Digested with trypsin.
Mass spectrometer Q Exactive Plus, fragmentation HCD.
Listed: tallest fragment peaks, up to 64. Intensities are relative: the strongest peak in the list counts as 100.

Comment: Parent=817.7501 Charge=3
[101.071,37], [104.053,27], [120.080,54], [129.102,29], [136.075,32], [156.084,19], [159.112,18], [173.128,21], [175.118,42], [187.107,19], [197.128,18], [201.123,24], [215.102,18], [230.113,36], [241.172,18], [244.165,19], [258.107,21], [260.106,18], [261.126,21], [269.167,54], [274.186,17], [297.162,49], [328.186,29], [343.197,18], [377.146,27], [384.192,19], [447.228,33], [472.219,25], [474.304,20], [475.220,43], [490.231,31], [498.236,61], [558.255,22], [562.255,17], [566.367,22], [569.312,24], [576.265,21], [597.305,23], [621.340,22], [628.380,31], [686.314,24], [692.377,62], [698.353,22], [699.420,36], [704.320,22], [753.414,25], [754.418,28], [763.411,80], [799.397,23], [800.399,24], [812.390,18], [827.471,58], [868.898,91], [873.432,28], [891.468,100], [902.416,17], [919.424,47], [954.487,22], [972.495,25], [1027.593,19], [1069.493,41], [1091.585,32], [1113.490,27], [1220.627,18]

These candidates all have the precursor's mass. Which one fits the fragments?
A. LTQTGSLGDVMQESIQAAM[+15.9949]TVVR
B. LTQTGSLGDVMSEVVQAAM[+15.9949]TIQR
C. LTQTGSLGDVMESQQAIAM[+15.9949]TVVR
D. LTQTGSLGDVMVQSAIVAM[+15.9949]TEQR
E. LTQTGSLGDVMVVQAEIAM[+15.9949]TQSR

Best fit: A

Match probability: 90%
Assignments: 101.071 (immonium Q), 104.053 (immonium M), 175.118 (y1), 197.128 (b2-H2O), 274.186 (y2), 343.197 (b3), 447.228 (int M[+15.9949]TVV), 474.304 (y4), 621.340 (y5), 628.380 (y6-CH4SO), 692.377 (y6), 763.411 (y7), 827.471 (y8-CH4SO), 873.432 (b9), 891.468 (y8), 954.487 (b10-H2O), 972.495 (b10), 1027.593 (y10-CH4SO), 1091.585 (y10), 1220.627 (y11)